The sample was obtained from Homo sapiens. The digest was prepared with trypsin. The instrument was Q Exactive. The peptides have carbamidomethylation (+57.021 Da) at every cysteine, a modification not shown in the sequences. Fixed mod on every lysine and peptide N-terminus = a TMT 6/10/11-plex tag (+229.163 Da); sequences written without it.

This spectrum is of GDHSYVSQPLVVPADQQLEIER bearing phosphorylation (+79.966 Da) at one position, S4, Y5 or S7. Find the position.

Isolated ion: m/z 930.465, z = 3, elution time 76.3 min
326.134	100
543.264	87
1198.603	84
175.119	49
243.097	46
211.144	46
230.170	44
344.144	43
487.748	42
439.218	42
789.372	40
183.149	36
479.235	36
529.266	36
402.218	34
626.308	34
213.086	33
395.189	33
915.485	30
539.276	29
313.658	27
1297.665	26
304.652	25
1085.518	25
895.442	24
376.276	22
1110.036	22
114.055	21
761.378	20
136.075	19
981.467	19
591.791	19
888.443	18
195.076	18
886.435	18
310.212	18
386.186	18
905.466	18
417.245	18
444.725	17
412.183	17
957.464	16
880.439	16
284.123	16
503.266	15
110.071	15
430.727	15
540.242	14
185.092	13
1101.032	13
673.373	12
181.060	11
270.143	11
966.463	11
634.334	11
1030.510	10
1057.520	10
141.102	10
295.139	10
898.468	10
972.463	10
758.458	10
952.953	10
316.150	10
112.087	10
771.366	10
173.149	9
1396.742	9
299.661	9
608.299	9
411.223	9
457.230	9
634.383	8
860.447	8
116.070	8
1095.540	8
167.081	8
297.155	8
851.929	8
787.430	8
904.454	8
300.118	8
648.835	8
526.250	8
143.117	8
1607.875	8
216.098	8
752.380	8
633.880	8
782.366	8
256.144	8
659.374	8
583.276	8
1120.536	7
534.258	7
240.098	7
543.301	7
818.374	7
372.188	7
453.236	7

It is on S7, making the peptide GDHSYVS[Phospho]QPLVVPADQQLEIER. Ion(s) b5^2 at 395.189, b5 at 789.372 and b6 at 888.443: match for S7, no match for Y5. Ion evidence (b5^2 at 395.189, b4 at 626.308 and b5 at 789.372) fits S7, not S4.

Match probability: 0.99
Matched peaks:
imm(H): 110.071
imm(R-NH3): 112.087
imm(Y): 136.075
y1: 175.119
PL-CO internal: 183.149
PL internal: 211.144
whole tag: 230.170
b3^2: 270.143
PAD internal: 284.123
b4-H2O^2: 304.652
PLV internal: 310.212
b4^2: 313.658
b5-H2O^2: 386.186
b5^2: 395.189
b2: 402.218
PADQ internal: 412.183
y3: 417.245
b6^2: 444.725
b7-H3PO4^2: 479.235
y4-NH3: 529.266
b3: 539.276
PADQQ internal: 540.242
b8-H3PO4^2: 543.264
b9-H3PO4^2: 591.791
b4-H2O: 608.299
b4: 626.308
y5: 659.374
a5: 761.378
b5-H2O: 771.366
y6: 787.430
b5: 789.372
a6: 860.447
b14^2: 880.439
b6: 888.443
y7-NH3: 898.468
y7: 915.485
b7-H3PO4: 957.464
y8: 1030.510
b8-H3PO4: 1085.518
y10: 1198.603
y11: 1297.665
y12: 1396.742